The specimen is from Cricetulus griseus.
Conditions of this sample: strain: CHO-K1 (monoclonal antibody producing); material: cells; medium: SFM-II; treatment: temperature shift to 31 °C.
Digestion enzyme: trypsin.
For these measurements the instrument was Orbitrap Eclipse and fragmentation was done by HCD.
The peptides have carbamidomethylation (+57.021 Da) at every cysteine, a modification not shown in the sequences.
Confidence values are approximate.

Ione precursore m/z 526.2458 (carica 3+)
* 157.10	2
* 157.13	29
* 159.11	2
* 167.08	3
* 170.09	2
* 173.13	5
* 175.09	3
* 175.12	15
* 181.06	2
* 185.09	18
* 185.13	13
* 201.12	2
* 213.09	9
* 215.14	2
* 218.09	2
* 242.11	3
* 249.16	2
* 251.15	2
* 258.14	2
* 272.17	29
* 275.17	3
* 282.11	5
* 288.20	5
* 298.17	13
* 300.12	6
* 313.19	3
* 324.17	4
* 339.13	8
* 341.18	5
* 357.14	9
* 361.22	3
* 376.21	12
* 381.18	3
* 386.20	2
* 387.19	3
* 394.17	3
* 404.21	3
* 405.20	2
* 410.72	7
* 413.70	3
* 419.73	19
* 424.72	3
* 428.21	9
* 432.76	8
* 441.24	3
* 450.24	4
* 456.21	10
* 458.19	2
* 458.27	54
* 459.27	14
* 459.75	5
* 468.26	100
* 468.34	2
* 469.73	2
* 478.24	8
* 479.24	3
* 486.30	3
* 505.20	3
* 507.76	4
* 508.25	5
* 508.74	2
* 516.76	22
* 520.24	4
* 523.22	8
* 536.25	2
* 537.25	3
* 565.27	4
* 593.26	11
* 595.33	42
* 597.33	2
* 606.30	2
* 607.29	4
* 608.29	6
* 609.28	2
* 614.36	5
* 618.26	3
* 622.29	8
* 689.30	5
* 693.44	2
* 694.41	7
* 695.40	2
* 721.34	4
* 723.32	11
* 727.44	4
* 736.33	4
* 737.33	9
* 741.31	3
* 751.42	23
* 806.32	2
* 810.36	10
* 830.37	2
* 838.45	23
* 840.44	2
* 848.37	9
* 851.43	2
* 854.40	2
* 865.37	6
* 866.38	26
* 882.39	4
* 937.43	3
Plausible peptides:
1. GGDLHSSSLTVECSK, probability 90%
Modifications: only the fixed ones
Chemical formula: C63H105N19O26S
Calculated mass: 1575.7199 Da
Error: -2.7 ppm
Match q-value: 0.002
Observed mass: 1575.716 Da
Fragment matches: y3 at 394.17, y4 at 523.22, y5 at 622.29, y6 at 723.32, b8 at 741.31, b9 at 854.40, y4-H2O at 505.20, y11-NH3++ at 609.28, b10-H2O at 937.43, prec-H2O+++ at 520.24